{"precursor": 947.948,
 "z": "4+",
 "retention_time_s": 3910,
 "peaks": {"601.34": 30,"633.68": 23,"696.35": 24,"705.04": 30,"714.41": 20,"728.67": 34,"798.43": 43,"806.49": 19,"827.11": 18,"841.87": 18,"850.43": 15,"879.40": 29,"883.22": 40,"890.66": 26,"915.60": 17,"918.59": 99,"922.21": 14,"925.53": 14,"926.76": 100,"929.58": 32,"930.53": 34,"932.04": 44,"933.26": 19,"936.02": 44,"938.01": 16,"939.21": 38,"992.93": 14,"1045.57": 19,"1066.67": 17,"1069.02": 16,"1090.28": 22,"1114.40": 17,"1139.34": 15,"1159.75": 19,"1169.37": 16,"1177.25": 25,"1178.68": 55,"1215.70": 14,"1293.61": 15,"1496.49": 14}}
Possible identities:
* LFLM[Oxidation]AGDQKVEHLN[Deamidated]DDFVGGNVASDDADPEHLFR (0.40)
* LFLM[Oxidation]AGDQ[Deamidated]KVEHLNDDFVGGNVASDDADPEHLFR (0.30)
Marked peaks (best match): y_6 (798.43), b_22^3 (806.49), y_16^2 (850.43), b_26^3 (936.02), b_18^2 (1045.57), y_29^3 (1066.67), y_30^3 (1090.28), y_31^3 (1139.34), b_21^2 (1159.75), y_32^3 (1177.25), b_28^2 (1496.49)

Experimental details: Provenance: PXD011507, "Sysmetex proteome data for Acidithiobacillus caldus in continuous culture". Sampled organism(s): Acidithiobacillus caldus. Reference proteome of the acidophilic sulfur-oxidising bacterium Acidithiobacillus caldus grown axenically in continuous culture, part of a biomining project studying planktonic and biofilm cells of single and mixed acidophile cultures on chalcopyrite. Acetone-precipitated proteins dissolved in urea/thiourea, reduced with DTT, alkylated with iodoacetamide, digested with LysC then trypsin, desalted on STAGE tips; nano-LC with a 180 min gradient, Orbitrap MS/MS, positive mode, data-dependent acquisition. Recorded for this sample: strain: DSM 8584; genome: GCF_000175575.2; setting: axenic continuous culture, 38 °C; medium: Mackintosh basal salt medium with 5 mM potassium tetrathionate, pH 2.0. Digested with trypsin. Data were collected with CID fragmentation on LTQ Orbitrap Elite. Fragment tolerance: 0.5 m/z.